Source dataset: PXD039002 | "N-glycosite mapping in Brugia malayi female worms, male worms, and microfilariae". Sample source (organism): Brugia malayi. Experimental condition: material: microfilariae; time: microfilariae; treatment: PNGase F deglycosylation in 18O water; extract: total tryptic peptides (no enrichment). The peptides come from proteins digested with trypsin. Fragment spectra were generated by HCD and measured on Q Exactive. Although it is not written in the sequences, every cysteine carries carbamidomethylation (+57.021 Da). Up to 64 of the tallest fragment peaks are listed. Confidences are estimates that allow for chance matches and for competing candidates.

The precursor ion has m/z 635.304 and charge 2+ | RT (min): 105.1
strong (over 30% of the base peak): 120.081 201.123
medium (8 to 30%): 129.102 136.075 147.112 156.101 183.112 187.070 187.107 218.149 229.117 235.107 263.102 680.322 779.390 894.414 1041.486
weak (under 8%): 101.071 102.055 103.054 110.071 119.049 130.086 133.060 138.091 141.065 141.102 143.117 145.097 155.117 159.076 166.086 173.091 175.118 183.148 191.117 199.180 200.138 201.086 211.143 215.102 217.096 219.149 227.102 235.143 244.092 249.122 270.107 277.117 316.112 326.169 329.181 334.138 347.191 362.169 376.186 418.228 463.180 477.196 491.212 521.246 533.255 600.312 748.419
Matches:
* DIFDVFDAEAK (high)
Chemical formula: C58H84N12O20
Theoretical neutral mass: 1268.5925 Da
Protein: Bm10439, isoform a (Bm10439, A0A1I9G3H3)
Organism: Brugia malayi
Order not fixed by the main ion series: D1-I2
Peak labels: a2 at 201.123 | imm(F) at 120.081 | internal FD at 263.102 | b2 at 229.117 | y9 at 1041.486 | y6 at 680.322 | y1-H2O at 129.102 | y2 at 218.149 | y8 at 894.414 | y1 at 147.112 | internal FD-CO at 235.107 | internal DA at 187.070 | y7 at 779.390 | internal DV-CO at 187.107 | internal FDV at 362.169 | y1-NH3 at 130.086 | y4 at 418.228 | internal AE-CO at 173.091 | y3-H2O at 329.181 | internal FDA at 334.138 | internal AE at 201.086 | y5 at 533.255 | internal DA-CO at 159.076 | internal DV at 215.102 | y2-H2O at 200.138 | b3 at 376.186 | b4 at 491.212 | internal DAE at 316.112 | imm(E) at 102.055 | internal DVFD at 477.196 | y3 at 347.191 | y9++ at 521.246 | internal FDAE at 463.180